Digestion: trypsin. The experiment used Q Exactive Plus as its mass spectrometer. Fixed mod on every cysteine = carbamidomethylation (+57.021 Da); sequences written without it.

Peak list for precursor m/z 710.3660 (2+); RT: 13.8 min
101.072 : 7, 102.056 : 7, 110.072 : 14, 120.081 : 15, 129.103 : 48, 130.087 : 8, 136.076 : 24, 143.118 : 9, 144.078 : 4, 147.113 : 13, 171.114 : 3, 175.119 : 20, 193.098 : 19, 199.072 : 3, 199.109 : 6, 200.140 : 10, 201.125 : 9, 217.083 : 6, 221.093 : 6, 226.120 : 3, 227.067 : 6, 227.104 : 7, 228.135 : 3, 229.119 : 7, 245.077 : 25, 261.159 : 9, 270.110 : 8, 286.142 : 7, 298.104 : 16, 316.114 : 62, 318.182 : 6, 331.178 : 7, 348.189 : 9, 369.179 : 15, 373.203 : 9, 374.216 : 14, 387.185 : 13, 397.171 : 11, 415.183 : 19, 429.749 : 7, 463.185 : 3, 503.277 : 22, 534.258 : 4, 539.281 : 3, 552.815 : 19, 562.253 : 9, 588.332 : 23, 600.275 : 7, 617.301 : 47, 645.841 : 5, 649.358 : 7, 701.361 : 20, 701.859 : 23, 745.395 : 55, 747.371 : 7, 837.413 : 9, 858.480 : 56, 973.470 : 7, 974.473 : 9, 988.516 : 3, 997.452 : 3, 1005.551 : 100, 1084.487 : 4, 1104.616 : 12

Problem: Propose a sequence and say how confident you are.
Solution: EDAVFLKNEAQR (very strong)

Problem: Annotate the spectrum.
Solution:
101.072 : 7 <immonium Q>, 102.056 : 7 <a1>, 110.072 : 14 <unknown>, 120.081 : 15 <immonium F>, 129.103 : 48 <unknown>, 130.087 : 8 <unknown>, 136.076 : 24 <unknown>, 143.118 : 9 <AV-CO internal>, 144.078 : 4 <unknown>, 147.113 : 13 <unknown>, 171.114 : 3 <AV internal>, 175.119 : 20 <y1>, 193.098 : 19 <unknown>, 199.072 : 3 <unknown>, 199.109 : 6 <unknown>, 200.140 : 10 <unknown>, 201.125 : 9 <unknown>, 217.083 : 6 <a2>, 221.093 : 6 <unknown>, 226.120 : 3 <unknown>, 227.067 : 6 <b2-H2O>, 227.104 : 7 <unknown>, 228.135 : 3 <unknown>, 229.119 : 7 <unknown>, 245.077 : 25 <b2>, 261.159 : 9 <FL internal>, 270.110 : 8 <unknown>, 286.142 : 7 <DAV internal>, 298.104 : 16 <b3-H2O>, 316.114 : 62 <b3>, 318.182 : 6 <AVF internal>, 331.178 : 7 <unknown>, 348.189 : 9 <unknown>, 369.179 : 15 <unknown>, 373.203 : 9 <y6^2+>, 374.216 : 14 <y3>, 387.185 : 13 <a4>, 397.171 : 11 <b4-H2O>, 415.183 : 19 <b4>, 429.749 : 7 <y7^2+>, 463.185 : 3 <unknown>, 503.277 : 22 <y8^2+>, 534.258 : 4 <a5>, 539.281 : 3 <unknown>, 552.815 : 19 <y9^2+>, 562.253 : 9 <b5>, 588.332 : 23 <y10^2+>, 600.275 : 7 <y5-NH3>, 617.301 : 47 <y5>, 645.841 : 5 <y11^2+>, 649.358 : 7 <unknown>, 701.361 : 20 <prec-H2O^2+>, 701.859 : 23 <prec-NH3^2+>, 745.395 : 55 <y6>, 747.371 : 7 <unknown>, 837.413 : 9 <unknown>, 858.480 : 56 <y7>, 973.470 : 7 <unknown>, 974.473 : 9 <unknown>, 988.516 : 3 <y8-NH3>, 997.452 : 3 <unknown>, 1005.551 : 100 <y8>, 1084.487 : 4 <unknown>, 1104.616 : 12 <y9>

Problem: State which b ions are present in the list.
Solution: b2, b3, b4 and b5.

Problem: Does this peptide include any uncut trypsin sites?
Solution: 1 missed, following K7.

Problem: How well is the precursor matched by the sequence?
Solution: theoretical_mz=710.3650; error=+1.4 ppm.